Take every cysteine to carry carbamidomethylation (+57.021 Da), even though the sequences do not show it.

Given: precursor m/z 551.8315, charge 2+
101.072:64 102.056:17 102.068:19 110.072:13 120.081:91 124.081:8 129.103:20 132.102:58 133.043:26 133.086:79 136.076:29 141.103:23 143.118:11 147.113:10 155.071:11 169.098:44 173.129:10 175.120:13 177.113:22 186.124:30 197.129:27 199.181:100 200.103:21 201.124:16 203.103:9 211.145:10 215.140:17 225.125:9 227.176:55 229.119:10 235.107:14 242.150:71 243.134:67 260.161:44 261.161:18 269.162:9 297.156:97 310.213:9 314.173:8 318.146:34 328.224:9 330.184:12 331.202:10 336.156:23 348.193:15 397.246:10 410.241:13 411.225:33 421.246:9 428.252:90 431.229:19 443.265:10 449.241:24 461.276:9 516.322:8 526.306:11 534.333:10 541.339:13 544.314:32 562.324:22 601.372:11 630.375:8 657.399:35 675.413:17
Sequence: LLTSFLPAQL
ID confidence: 99%
Mods: none
Formula: C53H87N11O14
Precursor mass error: +4.6 ppm
Matched intensity: 73%
Cleavages seen: 7 of 9
Source protein: Amino acid transporter heavy chain SLC3A2 (SLC3A2, P08195)
Taxon: Homo sapiens
Peptide ends: one end was not made by the enzyme
Fragment matches: 101.072 [imm Q], 120.081 [imm F], 132.102 [y1], 141.103 [internal PA-CO], 169.098 [internal PA], 197.129 [internal LT-H2O], 199.181 [a2], 200.103 [internal AQ], 211.145 [internal LP], 215.140 [internal LT], 227.176 [b2], 235.107 [internal SF], 242.150 [y2-H2O], 243.134 [y2-NH3], 260.161 [y2], 261.161 [internal FL], 297.156 [internal PAQ], 310.213 [b3-H2O], 314.173 [y3-NH3], 318.146 [internal TSF-H2O], 328.224 [b3], 330.184 [internal SFL-H2O], 331.202 [y3], 336.156 [internal TSF], 348.193 [internal SFL], 397.246 [b4-H2O], 410.241 [y4-H2O], 411.225 [y4-NH3], 428.252 [y4], 449.241 [internal LTSF], 534.333 [a5], 541.339 [y5], 544.314 [b5-H2O], 562.324 [b5], 657.399 [b6-H2O], 675.413 [b6]

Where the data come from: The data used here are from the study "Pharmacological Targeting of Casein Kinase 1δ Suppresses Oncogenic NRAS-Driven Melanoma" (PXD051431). Species sampled: Homo sapiens. The sample: strain: SK-MEL-103; material: cells; treatment: bait: FLAG-S-NRAS Q61R; extract: tandem affinity purification (anti-FLAG then S-protein). The digesting enzyme was trypsin. Setup: Q Exactive, HCD.